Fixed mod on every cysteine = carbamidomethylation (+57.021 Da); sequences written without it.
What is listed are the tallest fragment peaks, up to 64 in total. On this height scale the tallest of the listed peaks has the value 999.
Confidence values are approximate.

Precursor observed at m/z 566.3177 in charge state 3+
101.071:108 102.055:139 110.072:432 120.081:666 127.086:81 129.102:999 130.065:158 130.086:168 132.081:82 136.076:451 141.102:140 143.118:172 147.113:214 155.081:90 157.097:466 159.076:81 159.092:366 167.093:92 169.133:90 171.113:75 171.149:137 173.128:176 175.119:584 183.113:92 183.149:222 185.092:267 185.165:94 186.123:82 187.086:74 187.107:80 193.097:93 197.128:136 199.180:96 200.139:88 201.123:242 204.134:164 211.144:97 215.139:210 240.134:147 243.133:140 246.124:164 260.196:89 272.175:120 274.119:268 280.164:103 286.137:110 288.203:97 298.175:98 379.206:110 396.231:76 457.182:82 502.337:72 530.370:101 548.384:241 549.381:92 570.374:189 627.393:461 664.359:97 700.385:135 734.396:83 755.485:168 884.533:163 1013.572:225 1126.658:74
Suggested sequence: SPLSWIEEKGPGLKR
Probability: 0.99
Also possible: n/a
Modified residues: none | Theoretical neutral mass: 1695.9308 Da | Precursor error: +0.3 ppm | Matched intensity: 30% | Backbone bonds with an ion: 9 of 14 | Organism: Homo sapiens | Stretches of unproven order: S1-P2, S4-W5, P11-K14
Explained peaks:
175.119 y1
157.097 a2
627.393 y6
159.092 immonium W
185.092 b2
1013.572 y9
570.374 y5
755.485 y7
884.533 y8
102.055 immonium E
700.385 y12++
280.164 b3-H2O
298.175 b3
200.139 y3-NH3++
1126.658 y10

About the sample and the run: Organism of origin: Homo sapiens. Conditions of this sample: strain: HUVEC (primary human umbilical vein endothelial cells); material: endothelial cells; extract: cytoplasmic protein fraction; treatment: untreated control; method: Q Exactive, data-dependent acquisition, label-free. Peptides were produced with trypsin as the protease. Fragmentation: HCD.